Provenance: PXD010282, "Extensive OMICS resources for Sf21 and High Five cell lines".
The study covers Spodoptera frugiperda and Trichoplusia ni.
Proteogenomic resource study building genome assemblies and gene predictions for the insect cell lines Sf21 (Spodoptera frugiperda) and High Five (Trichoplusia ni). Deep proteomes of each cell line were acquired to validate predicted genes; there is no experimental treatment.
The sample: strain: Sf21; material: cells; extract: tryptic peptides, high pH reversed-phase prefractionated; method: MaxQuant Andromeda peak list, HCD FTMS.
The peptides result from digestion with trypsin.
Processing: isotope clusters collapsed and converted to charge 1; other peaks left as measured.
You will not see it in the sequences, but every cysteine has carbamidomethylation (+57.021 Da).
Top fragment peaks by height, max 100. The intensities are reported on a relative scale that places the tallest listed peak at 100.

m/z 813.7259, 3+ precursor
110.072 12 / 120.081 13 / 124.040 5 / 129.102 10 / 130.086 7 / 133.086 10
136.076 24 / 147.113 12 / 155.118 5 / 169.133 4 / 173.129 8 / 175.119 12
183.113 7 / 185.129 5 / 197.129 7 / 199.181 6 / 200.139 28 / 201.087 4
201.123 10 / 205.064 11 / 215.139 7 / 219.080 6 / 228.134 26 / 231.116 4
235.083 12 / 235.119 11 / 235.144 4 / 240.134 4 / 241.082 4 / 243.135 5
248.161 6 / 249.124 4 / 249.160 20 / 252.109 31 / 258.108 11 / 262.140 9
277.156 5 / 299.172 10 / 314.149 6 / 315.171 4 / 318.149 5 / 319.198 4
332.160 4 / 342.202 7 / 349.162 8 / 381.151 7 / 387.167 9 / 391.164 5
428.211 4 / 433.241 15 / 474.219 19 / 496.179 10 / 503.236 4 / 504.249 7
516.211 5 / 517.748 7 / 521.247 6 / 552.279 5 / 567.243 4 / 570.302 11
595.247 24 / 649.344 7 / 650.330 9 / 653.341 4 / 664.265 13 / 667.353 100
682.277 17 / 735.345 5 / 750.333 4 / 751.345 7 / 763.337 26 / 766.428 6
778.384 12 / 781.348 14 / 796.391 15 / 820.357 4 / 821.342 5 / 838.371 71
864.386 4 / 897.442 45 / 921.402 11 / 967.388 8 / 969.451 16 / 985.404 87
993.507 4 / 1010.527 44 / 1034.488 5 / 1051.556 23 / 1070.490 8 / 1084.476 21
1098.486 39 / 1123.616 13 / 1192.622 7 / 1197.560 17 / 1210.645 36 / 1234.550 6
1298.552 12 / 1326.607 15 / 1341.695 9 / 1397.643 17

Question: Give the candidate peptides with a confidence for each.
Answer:
  NHEDVSVGM(+15.99)LMSILTEPHNATK [98%]

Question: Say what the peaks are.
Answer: 147.11 y1; 248.16 y2; 319.20 y3; 433.24 y4; 570.30 y5; 667.35 y6; 796.39 y7; 897.44 y8; 1010.53 y9; 1123.62 y10; 1210.65 y11; 1341.70 y12; 252.11 b2; 381.15 b3; 496.18 b4; 595.25 b5; 682.28 b6; 781.35 b7; 838.37 b8; 985.40 b9; 1098.49 b10; 129.10 y1-H2O; 130.09 y1-NH3; 649.34 y6-H2O; 650.33 y6-NH3; 778.38 y7-H2O; 993.51 y9-NH3; 1192.62 y11-H2O; 235.08 b2-NH3; 664.27 b6-H2O; 763.34 b7-H2O; 820.36 b8-H2O; 821.34 b8-NH3; 921.40 b9-CH4SO; 967.39 b9-H2O; 1034.49 b10-CH4SO; 1298.55 b12-H2O; 1070.49 a10; 173.13 SI-CO internal; 183.11 SI-H2O internal; 197.13 LT-H2O internal; 201.12 SI internal; 205.06 GM(+15.99) internal; 215.14 LT internal; 219.08 MS internal; 235.12 PH internal; 318.15 GM(+15.99)L internal; 349.16 PHN internal; 391.16 SVGM(+15.99) internal; 521.25 PHNAT internal; 110.07 imm(H)

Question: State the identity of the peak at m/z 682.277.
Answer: The ion at m/z 682.277 is b6, corresponding to the first 6 residues (NHEDVS), charge 1+.

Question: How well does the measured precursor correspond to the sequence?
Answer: Computed m/z 813.7263, giving -0.5 ppm error.

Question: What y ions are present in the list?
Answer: y1, y2, y3, y4, y5, y6, y7, y8, y9, y10, y11 and y12.